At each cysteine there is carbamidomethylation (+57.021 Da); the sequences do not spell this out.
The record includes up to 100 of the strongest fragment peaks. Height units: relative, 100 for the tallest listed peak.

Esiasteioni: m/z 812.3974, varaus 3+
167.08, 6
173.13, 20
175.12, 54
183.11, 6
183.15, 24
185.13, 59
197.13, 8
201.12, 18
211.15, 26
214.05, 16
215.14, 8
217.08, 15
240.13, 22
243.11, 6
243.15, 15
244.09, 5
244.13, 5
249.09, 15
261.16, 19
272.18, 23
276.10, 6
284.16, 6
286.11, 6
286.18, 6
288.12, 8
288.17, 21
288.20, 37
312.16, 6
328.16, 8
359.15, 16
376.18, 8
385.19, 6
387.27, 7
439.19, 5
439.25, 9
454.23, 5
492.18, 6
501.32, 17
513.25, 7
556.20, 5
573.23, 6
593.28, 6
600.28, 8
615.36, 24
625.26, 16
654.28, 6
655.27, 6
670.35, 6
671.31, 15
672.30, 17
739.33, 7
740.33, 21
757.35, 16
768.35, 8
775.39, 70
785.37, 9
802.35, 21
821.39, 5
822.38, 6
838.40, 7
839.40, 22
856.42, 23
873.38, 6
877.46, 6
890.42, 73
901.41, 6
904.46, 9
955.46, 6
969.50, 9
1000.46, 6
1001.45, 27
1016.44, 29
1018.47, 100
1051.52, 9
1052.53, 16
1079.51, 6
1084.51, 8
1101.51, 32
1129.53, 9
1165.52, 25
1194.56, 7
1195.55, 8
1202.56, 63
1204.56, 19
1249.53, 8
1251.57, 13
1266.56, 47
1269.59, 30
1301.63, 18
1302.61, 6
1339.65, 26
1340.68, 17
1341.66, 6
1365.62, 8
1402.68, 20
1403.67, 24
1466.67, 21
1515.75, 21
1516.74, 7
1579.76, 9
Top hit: ALTDAGNNVLTVTM(ox)QDCNNVIR, probability 0.99
Chemical formula: C98H167N31O37S2
Matched intensity: 63%
Backbone bonds with an ion: 16 of 21
Protein match: Fibrinogen C-terminal domain-containing protein (DPMN_129865, A0A9D4H1Y3)
Species: Dreissena polymorpha
Annotated peaks: internal TV-CO (173.13), y1 (175.12), internal TV-H2O (183.11), b2 (185.13), internal LT-H2O (197.13), internal TV (201.12), internal LT (215.14), internal TD (217.08), internal AGN (243.11), internal QD (244.09), internal TM(ox) (249.09), internal M(ox)Q (276.10), internal GNN (286.11), b3 (286.18), internal TDA (288.12), y2 (288.20), internal NNV (328.16), y3 (387.27), b5-H2O (454.23), internal TM(ox)QD (492.18), y4 (501.32), y5 (615.36), y10-NH3++ (625.26), b8-H2O (739.33), b8-NH3 (740.33), b8 (757.35), y6 (775.39), b9-H2O (838.40), b9-NH3 (839.40), b9 (856.42), y7 (890.42), b10 (969.50), y8-H2O (1000.46), y8-NH3 (1001.45), y8 (1018.47), y9-CH4SO (1101.51), y9 (1165.52), y10-CH4SO (1202.56), y10-NH3 (1249.53), y10 (1266.56), y11-CH4SO (1301.63), y11 (1365.62), y12-CH4SO (1402.68), y12-CH4SO M+1 (1403.67), y12 (1466.67), y13-CH4SO (1515.75), y13 (1579.76)

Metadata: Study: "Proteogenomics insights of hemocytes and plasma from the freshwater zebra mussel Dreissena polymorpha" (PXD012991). The sample material stems from Dreissena polymorpha. The peptides come from proteins digested with trypsin. Data were collected on Q Exactive.